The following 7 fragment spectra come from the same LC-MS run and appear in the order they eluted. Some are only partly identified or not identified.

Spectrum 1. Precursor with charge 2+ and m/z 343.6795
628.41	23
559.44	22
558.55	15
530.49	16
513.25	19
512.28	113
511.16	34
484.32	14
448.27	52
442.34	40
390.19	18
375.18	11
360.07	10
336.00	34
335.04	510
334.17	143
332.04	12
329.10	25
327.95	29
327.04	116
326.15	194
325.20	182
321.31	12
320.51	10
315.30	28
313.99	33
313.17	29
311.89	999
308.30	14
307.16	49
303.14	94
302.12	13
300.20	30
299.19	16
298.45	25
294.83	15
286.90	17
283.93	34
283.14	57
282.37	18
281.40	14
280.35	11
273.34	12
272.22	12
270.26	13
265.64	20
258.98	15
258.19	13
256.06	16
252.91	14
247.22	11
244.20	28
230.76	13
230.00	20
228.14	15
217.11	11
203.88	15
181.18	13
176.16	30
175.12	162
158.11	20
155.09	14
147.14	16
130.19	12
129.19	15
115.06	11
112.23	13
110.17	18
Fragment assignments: none
Best hit: not identified
Precursor neutral mass: 685.344 Da

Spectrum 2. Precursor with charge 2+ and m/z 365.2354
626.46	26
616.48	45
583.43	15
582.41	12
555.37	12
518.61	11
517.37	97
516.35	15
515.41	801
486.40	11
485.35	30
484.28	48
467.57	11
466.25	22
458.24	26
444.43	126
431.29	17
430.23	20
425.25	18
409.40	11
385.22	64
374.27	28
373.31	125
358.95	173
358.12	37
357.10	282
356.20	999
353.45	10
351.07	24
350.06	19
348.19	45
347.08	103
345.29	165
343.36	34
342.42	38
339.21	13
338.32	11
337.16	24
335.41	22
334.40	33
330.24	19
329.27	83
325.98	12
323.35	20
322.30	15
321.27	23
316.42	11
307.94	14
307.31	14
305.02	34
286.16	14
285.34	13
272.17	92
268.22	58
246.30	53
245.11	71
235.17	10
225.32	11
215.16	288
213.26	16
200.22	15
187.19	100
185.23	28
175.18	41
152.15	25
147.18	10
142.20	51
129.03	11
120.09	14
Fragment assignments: 175.18 (y1), 345.29 (y3), 444.43 (y4), 515.41 (y5), 616.48 (y6), 215.16 (b2), 385.22 (b4), 484.28 (b5), 268.22 (b3-H2O), 187.19 (a2), 356.20 (parent-H2O++), 516.35 (y5 iso1)
Best hit: LTAVVAR, fairly high, 90%
Modified residues: none; Calculated mass: 728.4545 Da; Intensity explained: 57%; Precursor neutral mass: 728.456 Da; Residues the ladder does not order: none

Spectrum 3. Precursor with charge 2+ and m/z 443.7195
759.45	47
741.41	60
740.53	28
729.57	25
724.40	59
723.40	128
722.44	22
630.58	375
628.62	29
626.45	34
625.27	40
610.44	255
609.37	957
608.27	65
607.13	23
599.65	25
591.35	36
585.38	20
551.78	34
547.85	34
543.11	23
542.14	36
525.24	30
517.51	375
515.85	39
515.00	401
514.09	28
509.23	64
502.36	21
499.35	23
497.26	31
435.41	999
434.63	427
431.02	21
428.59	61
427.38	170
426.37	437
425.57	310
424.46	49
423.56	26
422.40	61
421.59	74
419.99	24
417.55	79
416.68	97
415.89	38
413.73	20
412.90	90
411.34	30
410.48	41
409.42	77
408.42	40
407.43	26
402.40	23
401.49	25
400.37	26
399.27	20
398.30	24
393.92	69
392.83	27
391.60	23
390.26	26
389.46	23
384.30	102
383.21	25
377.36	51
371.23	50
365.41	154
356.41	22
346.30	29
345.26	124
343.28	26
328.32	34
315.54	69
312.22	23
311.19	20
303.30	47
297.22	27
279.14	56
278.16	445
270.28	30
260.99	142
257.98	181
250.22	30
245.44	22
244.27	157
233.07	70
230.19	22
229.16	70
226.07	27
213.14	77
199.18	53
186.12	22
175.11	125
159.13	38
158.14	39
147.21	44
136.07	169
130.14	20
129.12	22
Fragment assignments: 147.21 (y1), 244.27 (y2), 345.26 (y3), 609.37 (y5), 723.40 (y6), 278.16 (b2), 129.12 (y1-H2O), 591.35 (y5-H2O), 260.99 (b2-NH3), 525.24 (b4-NH3), 625.27 (b5-H2O), 250.22 (a2), 434.63 (parent-H2O++), 610.44 (y5 iso1), 724.40 (y6 iso1)
Best hit: YNYTTPK, medium, 70%
Precursor neutral mass: 885.424 Da

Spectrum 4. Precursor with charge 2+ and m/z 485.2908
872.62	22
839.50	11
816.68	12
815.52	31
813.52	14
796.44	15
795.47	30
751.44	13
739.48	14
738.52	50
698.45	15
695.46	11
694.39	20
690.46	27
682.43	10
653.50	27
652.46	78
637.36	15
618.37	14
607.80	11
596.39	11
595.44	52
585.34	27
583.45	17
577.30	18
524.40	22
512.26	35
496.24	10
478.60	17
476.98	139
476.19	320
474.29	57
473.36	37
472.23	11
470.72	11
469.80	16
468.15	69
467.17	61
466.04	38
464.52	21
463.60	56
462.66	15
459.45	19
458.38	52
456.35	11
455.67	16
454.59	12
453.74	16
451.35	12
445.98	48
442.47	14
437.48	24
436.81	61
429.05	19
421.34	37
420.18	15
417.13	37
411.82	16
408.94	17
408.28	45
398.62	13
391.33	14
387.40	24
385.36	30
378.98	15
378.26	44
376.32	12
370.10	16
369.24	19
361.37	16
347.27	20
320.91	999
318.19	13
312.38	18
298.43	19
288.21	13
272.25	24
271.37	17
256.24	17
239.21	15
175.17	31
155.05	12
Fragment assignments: none
Best hit: none found
Precursor neutral mass: 968.567 Da

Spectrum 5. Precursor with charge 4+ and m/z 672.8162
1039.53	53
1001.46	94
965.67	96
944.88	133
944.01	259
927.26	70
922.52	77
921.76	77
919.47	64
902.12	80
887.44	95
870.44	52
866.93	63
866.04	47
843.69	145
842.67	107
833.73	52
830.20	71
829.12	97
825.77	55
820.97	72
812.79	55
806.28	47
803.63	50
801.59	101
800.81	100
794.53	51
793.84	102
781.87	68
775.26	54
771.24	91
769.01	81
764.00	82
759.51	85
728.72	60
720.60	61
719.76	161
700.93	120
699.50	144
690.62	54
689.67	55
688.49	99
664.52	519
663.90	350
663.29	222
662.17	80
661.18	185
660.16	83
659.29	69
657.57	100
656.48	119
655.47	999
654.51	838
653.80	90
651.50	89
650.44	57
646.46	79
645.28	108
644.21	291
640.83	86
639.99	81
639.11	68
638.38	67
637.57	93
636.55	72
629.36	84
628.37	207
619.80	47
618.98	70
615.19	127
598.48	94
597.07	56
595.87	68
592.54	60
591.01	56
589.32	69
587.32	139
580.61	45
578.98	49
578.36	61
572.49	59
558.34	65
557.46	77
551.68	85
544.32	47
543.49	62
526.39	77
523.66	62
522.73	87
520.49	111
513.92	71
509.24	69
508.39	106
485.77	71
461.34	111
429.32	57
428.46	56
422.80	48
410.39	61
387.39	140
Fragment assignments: none
Best hit: none found
Precursor neutral mass: 2687.236 Da

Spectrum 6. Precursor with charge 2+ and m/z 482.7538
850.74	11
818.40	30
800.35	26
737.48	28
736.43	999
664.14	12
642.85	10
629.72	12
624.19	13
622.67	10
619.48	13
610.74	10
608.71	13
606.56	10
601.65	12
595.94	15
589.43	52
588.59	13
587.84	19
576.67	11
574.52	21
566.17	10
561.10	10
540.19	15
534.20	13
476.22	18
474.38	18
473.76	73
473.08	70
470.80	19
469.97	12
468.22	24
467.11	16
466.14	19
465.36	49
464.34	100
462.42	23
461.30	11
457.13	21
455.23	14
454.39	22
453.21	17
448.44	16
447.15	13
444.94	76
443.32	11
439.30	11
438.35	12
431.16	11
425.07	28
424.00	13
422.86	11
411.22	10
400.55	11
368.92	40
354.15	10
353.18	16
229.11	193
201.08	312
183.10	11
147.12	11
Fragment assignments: 589.43 (y5), 736.43 (y6), 368.92 (y6++), 229.11 (b2), 818.40 (b7), 800.35 (b7-H2O), 201.08 (a2), 473.76 (parent-H2O++), 737.48 (y6 iso1)
Best hit: DIFDDLVK, fairly high, 90%
Modified residues: none; Calculated mass: 963.4913 Da; Intensity explained: 64%; Precursor neutral mass: 963.493 Da; Residues the ladder does not order: D1-I2, D4-V7

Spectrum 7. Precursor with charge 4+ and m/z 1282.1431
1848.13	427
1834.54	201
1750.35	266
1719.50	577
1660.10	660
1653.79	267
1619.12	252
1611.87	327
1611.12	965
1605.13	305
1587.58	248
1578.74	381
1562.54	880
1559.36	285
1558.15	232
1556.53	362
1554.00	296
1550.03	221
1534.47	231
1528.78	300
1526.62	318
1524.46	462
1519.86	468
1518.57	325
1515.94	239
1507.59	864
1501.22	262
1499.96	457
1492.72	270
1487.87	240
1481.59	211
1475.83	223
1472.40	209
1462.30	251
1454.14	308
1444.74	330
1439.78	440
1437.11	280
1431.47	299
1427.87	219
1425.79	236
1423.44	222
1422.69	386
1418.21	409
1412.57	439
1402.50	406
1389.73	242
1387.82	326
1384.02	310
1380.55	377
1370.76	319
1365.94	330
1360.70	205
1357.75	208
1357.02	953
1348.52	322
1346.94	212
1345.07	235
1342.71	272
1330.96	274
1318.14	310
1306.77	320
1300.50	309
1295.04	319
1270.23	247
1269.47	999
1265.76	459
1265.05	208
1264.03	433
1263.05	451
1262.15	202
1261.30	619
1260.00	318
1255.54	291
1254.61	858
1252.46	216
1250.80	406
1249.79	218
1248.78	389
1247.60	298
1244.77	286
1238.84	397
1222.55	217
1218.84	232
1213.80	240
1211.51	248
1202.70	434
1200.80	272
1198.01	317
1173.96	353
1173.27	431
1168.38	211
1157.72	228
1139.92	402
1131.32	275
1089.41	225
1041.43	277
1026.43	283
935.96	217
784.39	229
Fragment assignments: none
Best hit: no confident match
Precursor neutral mass: 5124.543 Da

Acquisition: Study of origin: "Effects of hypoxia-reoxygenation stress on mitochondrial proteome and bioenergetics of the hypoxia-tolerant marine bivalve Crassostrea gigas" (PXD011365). Sample source (organism): Magallana gigas. The sample: material: gill mitochondria. Enzyme used for proteolysis: trypsin. Fragmented using CID. The fragment scans are low resolution (about ±0.5 m/z).